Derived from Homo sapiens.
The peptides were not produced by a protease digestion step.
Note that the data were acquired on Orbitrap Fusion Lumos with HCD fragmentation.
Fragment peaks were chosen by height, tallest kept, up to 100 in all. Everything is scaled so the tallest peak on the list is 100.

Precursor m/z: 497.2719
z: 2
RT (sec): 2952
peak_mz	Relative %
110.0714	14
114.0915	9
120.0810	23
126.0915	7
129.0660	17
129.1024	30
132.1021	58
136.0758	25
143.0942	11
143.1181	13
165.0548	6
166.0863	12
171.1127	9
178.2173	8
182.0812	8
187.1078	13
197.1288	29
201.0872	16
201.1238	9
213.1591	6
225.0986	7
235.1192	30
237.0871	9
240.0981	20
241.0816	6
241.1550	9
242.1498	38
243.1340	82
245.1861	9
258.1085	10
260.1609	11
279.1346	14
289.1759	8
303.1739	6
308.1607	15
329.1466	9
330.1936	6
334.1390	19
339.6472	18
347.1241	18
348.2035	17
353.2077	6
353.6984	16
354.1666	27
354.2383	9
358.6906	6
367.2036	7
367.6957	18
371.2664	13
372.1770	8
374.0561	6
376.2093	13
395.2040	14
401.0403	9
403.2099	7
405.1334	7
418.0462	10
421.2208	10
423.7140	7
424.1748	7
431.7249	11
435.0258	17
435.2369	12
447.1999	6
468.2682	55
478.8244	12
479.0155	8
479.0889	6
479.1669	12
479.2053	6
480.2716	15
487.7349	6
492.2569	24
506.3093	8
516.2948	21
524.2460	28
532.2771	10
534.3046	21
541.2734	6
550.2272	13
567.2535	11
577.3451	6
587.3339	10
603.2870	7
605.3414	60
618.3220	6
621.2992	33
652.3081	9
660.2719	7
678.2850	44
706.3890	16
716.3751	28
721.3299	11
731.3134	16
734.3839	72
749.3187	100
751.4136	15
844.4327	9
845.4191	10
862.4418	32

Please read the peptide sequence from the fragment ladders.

The precursor's neutral mass is 992.529 Da, given m/z 497.2719 and charge 2+.

Stepping through the b ions from the N-terminus, beginning from a proton (1.007):
b(n) 348.2035: +347.1962 = a gap, left open
b(n) 435.2369: +87.0334 = S
b(n) 534.3046: +99.0677 = V
b(n) 605.3414: +71.0368 = A
b(n) 734.3839: +129.0425 = E
b(n) 862.4418: +128.0579 = Q
(MH+ - H2O) less the final b ion: 113.08 = L/I

What the steps support is {347.1962}SVAEQL; they leave the rest open. Each L may be isoleucine.

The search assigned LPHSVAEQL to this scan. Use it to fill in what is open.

Gap 347.1962 -> LPH (347.196)
The whole peptide comes to 992.529 Da, against 992.529 measured.

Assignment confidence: 0.99
Interpreted peaks: 110.0714 imm H, 114.0915 y1-H2O, 132.1021 y1, 242.1498 y2-H2O, 243.1340 y2-NH3, 260.1609 y2, 303.1739 b6^2, 329.1466 internal AEQ, 330.1936 b3-H2O, 348.2035 b3, 358.6906 b7-H2O^2, 367.6957 b7^2, 372.1770 y3-NH3, 395.2040 internal HSVA, 421.2208 internal PHSV, 431.7249 b8^2, 435.2369 b4, 492.2569 internal PHSVA, 506.3093 a5, 516.2948 b5-H2O, 534.3046 b5, 577.3451 a6, 587.3339 b6-H2O, 605.3414 b6, 621.2992 internal PHSVAE, 706.3890 a7, 716.3751 b7-H2O, 734.3839 b7, 844.4327 b8-H2O, 845.4191 b8-NH3, 862.4418 b8